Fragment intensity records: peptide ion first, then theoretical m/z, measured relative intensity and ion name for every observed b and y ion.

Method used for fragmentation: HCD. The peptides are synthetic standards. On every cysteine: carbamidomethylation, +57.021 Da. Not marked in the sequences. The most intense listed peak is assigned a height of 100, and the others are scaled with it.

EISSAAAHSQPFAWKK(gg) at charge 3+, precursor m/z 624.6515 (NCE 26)
243.134 10 b2
261.156 5 y1
389.251 6 y2
445.748 22 y6++
575.330 9 y3
621.823 6 y9++
646.367 14 y4
657.341 10 y10++
692.860 21 y11++
728.378 23 y12++
771.894 21 y13++
793.436 5 y5
806.399 4 b15++
815.410 100 y14++
854.400 1 b9
871.952 2 y15++
890.488 21 y6
982.459 3 b10
1018.547 1 y7
1105.579 3 y8
1242.638 2 y9

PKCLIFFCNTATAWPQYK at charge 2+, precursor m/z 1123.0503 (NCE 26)
226.155 9 b2
310.176 7 y2
386.186 10 b3
438.235 3 y3
499.270 14 b4
535.287 100 y4
612.354 37 b5
721.367 22 y5
759.422 20 b6
792.404 9 y6
855.910 3 b14++
893.452 9 y7
906.491 20 b7
964.489 6 y8
968.466 2 b16++
1049.998 3 b17++
1065.536 4 y9
1066.521 8 b8
1074.524 4 y17++
1179.579 11 y10
1180.564 5 b9
1281.612 3 b10
1339.610 20 y11
1352.649 4 b11
1453.697 6 b12
1486.678 26 y12
1524.734 14 b13
1633.747 39 y13
1710.813 45 b14
1746.831 8 y14
1859.915 5 y15

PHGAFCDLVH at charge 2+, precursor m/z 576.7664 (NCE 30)
156.077 100 y1
235.119 58 b2
255.145 18 y2
292.140 4 b3
363.178 5 b4
368.229 5 y3
393.155 3 b7++
483.256 4 y4
510.246 4 b5
528.240 58 y9++
643.287 3 y5
785.304 9 b7
790.355 6 y6
861.392 5 y7
898.388 16 b8
918.414 43 y8
997.456 19 b9

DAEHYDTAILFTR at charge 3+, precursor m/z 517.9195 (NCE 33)
175.119 22 y1
187.071 4 b2
268.663 6 y4++
276.167 15 y2
325.205 1 y5++
366.135 1 b6++
416.659 4 b7++
423.235 84 y3
453.173 14 b4
536.319 100 y4
550.293 5 y9++
616.236 11 b5
649.403 33 y5
720.440 5 y6
731.263 13 b6
821.488 3 y7
832.311 19 b7
903.348 38 b8
1016.432 12 b9

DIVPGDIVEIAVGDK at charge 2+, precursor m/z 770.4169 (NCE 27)
229.118 35 b2
319.161 3 y3
328.187 9 b3
418.230 2 y4
482.261 3 b5
489.267 3 y5
602.351 3 y6
606.827 100 y12++
656.361 16 y13++
731.393 5 y7
830.462 8 y8
943.546 3 y9
1058.573 3 y10
1115.594 5 y11
1212.647 56 y12
1311.715 2 y13

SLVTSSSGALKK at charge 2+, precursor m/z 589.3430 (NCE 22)
147.113 12 y1
201.123 63 b2
275.208 8 y2
300.192 41 b3
401.239 15 b4
439.751 18 y9++
488.271 4 b5
489.285 100 y10++
516.350 3 y5
545.827 3 y11++
603.382 10 y6
690.414 19 y7
777.446 32 y8
790.394 3 b9
878.494 95 y9
903.478 8 b10
977.563 41 y10
1031.573 5 b11

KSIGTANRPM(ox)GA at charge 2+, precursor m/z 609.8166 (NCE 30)
216.134 29 b2
329.218 25 b3
391.165 22 y4
502.253 9 y10++
536.782 13 b10++
661.309 12 y6
732.346 31 y7
828.469 11 b8
833.393 37 y8
890.415 91 y9
1003.499 62 y10
1090.531 100 y11

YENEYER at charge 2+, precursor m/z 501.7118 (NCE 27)
175.119 6 y1
293.113 39 b2
304.162 6 y2
407.156 5 b3
467.225 16 y3
536.199 2 b4
596.267 13 y4
710.310 100 y5
839.353 29 y6

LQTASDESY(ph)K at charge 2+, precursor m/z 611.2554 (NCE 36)
147.113 6 y1
242.150 55 b2
343.198 11 b3
390.142 38 y2
477.174 52 y3
606.217 23 y4
721.244 24 y5
808.276 58 y6
879.313 38 y7
980.361 100 y8